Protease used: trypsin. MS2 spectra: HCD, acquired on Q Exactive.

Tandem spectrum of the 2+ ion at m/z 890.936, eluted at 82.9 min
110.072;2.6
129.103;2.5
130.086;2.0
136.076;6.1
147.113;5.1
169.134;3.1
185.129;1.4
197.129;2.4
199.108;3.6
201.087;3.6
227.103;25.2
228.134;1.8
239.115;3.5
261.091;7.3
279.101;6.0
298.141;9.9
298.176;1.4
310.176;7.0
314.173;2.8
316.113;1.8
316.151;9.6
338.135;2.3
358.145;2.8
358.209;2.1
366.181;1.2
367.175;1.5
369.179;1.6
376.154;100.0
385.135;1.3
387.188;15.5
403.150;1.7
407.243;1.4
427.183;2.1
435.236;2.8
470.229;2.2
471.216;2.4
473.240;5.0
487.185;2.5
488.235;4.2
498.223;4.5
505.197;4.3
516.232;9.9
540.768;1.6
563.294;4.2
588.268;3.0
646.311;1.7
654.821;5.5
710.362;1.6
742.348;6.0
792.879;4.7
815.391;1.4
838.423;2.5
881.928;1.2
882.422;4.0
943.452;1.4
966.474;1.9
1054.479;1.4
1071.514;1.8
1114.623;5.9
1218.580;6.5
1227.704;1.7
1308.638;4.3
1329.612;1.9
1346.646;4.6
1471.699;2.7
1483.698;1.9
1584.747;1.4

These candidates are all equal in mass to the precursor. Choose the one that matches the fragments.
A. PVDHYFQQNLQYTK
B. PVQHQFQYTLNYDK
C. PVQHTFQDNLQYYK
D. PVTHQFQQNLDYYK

Option D. b and y ions matched in the spectrum: 4 for A, 4 for B, 15 for C and 24 for D.

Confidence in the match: 0.99
Peak assignments: 110.072 is immonium H, 129.103 is y(1)-H2O, 130.086 is y(1)-NH3, 136.076 is immonium Y, 147.113 is y(1), 169.134 is a(2), 197.129 is b(2), 298.176 is b(3), 310.176 is y(2), 367.175 is int. THQ, 407.243 is a(4), 435.236 is b(4), 473.240 is y(3), 540.768 is b(9)++, 563.294 is b(5), 588.268 is y(4), 646.311 is b(11)-NH3++, 654.821 is b(11)++, 710.362 is b(6), 742.348 is y(11)++, 792.879 is y(12)++, 815.391 is y(6), 838.423 is b(7), 881.928 is prec-H2O++, 882.422 is prec-NH3++, 943.452 is y(7), 966.474 is b(8), 1054.479 is y(8)-NH3, 1071.514 is y(8), 1218.580 is y(9), 1308.638 is b(11), 1329.612 is y(10)-NH3, 1346.646 is y(10), 1471.699 is b(12), 1483.698 is y(11), 1584.747 is y(12)